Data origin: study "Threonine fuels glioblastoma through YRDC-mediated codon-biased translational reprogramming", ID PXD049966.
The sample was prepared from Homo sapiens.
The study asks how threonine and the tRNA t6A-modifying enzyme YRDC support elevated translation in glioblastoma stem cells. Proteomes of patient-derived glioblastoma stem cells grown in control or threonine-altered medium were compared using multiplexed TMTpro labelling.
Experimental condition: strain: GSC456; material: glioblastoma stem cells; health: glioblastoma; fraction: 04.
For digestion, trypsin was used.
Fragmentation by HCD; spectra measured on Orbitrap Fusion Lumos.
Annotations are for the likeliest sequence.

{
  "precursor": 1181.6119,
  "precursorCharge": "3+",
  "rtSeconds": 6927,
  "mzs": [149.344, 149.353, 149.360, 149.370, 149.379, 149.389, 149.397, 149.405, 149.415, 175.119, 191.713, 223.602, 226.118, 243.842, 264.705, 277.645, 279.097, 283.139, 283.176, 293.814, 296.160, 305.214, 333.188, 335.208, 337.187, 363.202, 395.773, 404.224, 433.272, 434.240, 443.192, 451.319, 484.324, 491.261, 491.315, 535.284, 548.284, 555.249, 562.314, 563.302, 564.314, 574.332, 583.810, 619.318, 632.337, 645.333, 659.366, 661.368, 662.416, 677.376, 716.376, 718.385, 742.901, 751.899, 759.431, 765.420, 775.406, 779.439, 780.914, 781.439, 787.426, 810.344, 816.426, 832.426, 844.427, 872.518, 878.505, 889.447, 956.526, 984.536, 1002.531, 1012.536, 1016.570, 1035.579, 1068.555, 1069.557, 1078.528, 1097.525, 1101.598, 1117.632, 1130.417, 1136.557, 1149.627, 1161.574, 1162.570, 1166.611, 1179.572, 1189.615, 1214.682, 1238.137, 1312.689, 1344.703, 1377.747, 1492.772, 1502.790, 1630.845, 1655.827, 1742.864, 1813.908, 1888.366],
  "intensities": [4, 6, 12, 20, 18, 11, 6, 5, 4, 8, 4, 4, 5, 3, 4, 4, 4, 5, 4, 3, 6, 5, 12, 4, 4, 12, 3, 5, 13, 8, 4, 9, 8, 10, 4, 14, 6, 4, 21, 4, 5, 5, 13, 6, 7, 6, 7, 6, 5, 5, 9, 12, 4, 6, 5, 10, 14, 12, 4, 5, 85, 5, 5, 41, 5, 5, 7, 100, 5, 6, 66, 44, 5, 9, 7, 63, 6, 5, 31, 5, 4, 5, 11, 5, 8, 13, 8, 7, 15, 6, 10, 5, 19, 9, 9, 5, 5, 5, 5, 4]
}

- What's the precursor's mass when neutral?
  Evaluating 3 × (m/z − 1.00728) gives 3541.814 Da.

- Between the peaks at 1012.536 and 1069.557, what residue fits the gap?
  The interval measures 57.021 and matches glycine (G), residue mass 57.021.

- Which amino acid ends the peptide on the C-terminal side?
  Residue: arginine (R).

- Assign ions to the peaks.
  175.119 is y1 +R, 333.188 is y3 +SA, 404.224 is y4 +A, 574.332 is y6 +GL, 718.385 is y8 +SG, 775.406 is y9 +G, 832.426 is y10 +G, 889.447 is y11 +G, 1002.531 is y12 +I, 1101.598 is y13 +V, 1214.682 is y14 +L, 1377.747 is y15 +Y, 1492.772 is y16 +D, 1655.827 is y17 +Y, 1742.864 is y18 +S, 1813.908 is y19 +A, 433.272 is b1 +(tmtpro)-Q, 562.314 is b2 +E, 659.366 is b3 +P, 787.426 is b4 +Q, 1012.536 is b6 +PQ, 1069.557 is b7 +G, 1166.611 is b8 +P, 1502.790 is b12, 1630.845 is b14 +GA, 759.431 is a4, 984.536 is a6, 226.118 is internal PQ, 279.097 is internal YD, 283.139 is internal PQG, 337.187 is internal PPAA, 363.202 is internal PPPA, 434.240 is internal PPPAA, 491.261 is internal PPPAAG, 305.214 is tag ion

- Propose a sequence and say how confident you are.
  (tmtpro)-QEPQPQGPPPAAGAVASYDYLVIGGGSGGLASAR
Probability: 99%

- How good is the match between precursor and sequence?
  The calculated m/z is 1181.6115, so the error is +0.4 ppm.

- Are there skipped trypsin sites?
  None present.

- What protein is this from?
  Glutathione reductase, mitochondrial (GSR, P00390), residues 48 to 81.

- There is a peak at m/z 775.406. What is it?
  The identity of the m/z 775.406 peak is y9: the last 9 residues (GSGGLASAR), charge 1+.